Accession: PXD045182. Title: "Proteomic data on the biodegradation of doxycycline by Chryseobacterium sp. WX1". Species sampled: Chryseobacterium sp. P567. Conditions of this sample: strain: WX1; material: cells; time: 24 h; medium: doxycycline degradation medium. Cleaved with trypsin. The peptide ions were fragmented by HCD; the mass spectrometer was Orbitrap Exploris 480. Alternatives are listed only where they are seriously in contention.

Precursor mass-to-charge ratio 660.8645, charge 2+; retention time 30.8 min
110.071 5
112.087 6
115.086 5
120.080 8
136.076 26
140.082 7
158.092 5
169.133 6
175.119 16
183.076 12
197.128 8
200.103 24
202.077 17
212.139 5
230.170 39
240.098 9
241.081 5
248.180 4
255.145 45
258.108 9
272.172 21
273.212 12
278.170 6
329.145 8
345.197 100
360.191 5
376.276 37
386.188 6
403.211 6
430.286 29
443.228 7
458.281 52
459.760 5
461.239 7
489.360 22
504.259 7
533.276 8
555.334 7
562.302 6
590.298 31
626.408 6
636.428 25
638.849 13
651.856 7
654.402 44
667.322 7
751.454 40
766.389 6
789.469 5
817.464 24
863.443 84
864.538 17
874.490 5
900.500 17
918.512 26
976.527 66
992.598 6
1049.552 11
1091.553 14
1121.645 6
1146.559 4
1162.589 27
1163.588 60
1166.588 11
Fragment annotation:
y1 +K[+229.1629]	376.276
y2 +L	489.360
y3 +F	636.428
y4 +D	751.454
y5 +I	864.538
y6 +Q	992.598
y7 +E	1121.645
b2 +AQ	200.103
b3 +E	329.145
b2-17	183.076
imm F	120.080
intact tag	230.170
Shortlist:
- AQEQIDFLK[+229.1629]	strong, 90%
Molecular formula: C57[13C]4H98N13[15N]O18; Monoisotopic mass: 1319.7288 Da